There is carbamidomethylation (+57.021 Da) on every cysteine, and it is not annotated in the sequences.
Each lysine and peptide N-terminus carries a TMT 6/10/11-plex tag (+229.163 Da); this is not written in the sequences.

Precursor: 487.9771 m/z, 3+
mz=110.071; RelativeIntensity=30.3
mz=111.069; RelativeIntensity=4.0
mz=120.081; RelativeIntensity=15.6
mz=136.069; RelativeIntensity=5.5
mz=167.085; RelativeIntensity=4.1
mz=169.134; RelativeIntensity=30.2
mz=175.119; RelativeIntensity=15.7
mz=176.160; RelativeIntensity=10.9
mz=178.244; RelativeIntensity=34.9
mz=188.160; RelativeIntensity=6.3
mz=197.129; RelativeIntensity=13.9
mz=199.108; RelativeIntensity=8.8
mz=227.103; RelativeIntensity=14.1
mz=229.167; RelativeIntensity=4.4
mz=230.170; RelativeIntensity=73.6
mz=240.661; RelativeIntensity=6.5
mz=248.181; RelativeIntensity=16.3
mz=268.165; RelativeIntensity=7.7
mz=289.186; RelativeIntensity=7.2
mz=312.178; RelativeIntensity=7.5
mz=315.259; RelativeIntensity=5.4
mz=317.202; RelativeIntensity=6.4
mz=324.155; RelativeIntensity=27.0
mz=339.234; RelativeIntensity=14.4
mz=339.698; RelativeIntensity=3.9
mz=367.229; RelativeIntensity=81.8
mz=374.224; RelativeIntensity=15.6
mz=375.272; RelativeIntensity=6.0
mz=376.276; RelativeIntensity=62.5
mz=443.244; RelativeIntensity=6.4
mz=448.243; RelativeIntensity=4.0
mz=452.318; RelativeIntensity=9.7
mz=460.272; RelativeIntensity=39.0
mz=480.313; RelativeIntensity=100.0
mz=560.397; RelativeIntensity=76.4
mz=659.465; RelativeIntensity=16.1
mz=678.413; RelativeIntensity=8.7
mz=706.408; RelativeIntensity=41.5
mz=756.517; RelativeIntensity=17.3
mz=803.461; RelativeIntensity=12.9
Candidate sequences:
  HLPEPVAIK (0.99)
Modifications: only the fixed ones
Chemical formula: C63[13C]8H118N14[15N]2O16
Precursor mass error: -1.8 ppm
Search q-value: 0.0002
Source protein: Small subunit processome component 20 homolog (UTP20, O75691)
Residues: 2511-2519
Species: Homo sapiens
Order taken from the database: A7-I8
Fragment matches:
mz=110.071; RelativeIntensity=30.3; ann=immonium H
mz=111.069; RelativeIntensity=4.0; ann=?
mz=120.081; RelativeIntensity=15.6; ann=?
mz=136.069; RelativeIntensity=5.5; ann=?
mz=167.085; RelativeIntensity=4.1; ann=?
mz=169.134; RelativeIntensity=30.2; ann=int. PV-CO
mz=175.119; RelativeIntensity=15.7; ann=?
mz=176.160; RelativeIntensity=10.9; ann=?
mz=178.244; RelativeIntensity=34.9; ann=?
mz=188.160; RelativeIntensity=6.3; ann=?
mz=197.129; RelativeIntensity=13.9; ann=int. PV
mz=199.108; RelativeIntensity=8.8; ann=int. PE-CO
mz=227.103; RelativeIntensity=14.1; ann=int. PE
mz=229.167; RelativeIntensity=4.4; ann=?
mz=230.170; RelativeIntensity=73.6; ann=tag ion
mz=240.661; RelativeIntensity=6.5; ann=b(2)(2+)
mz=248.181; RelativeIntensity=16.3; ann=?
mz=268.165; RelativeIntensity=7.7; ann=int. PVA
mz=289.186; RelativeIntensity=7.2; ann=b(3)(2+)
mz=312.178; RelativeIntensity=7.5; ann=?
mz=315.259; RelativeIntensity=5.4; ann=?
mz=317.202; RelativeIntensity=6.4; ann=?
mz=324.155; RelativeIntensity=27.0; ann=int. PEP
mz=339.234; RelativeIntensity=14.4; ann=a(1)
mz=339.698; RelativeIntensity=3.9; ann=?
mz=367.229; RelativeIntensity=81.8; ann=b(1)
mz=374.224; RelativeIntensity=15.6; ann=?
mz=375.272; RelativeIntensity=6.0; ann=?
mz=376.276; RelativeIntensity=62.5; ann=y(1)
mz=443.244; RelativeIntensity=6.4; ann=?
mz=448.243; RelativeIntensity=4.0; ann=?
mz=452.318; RelativeIntensity=9.7; ann=a(2)
mz=460.272; RelativeIntensity=39.0; ann=?
mz=480.313; RelativeIntensity=100.0; ann=b(2)
mz=560.397; RelativeIntensity=76.4; ann=y(3)
mz=659.465; RelativeIntensity=16.1; ann=y(4)
mz=678.413; RelativeIntensity=8.7; ann=a(4)
mz=706.408; RelativeIntensity=41.5; ann=b(4)
mz=756.517; RelativeIntensity=17.3; ann=y(5)
mz=803.461; RelativeIntensity=12.9; ann=b(5)

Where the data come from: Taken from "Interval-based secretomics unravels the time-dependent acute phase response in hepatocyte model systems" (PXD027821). Species of origin: Homo sapiens. Recorded for this sample: material: secretome (cell culture supernatant). Digestion enzyme: trypsin. The measurements were made on Q Exactive.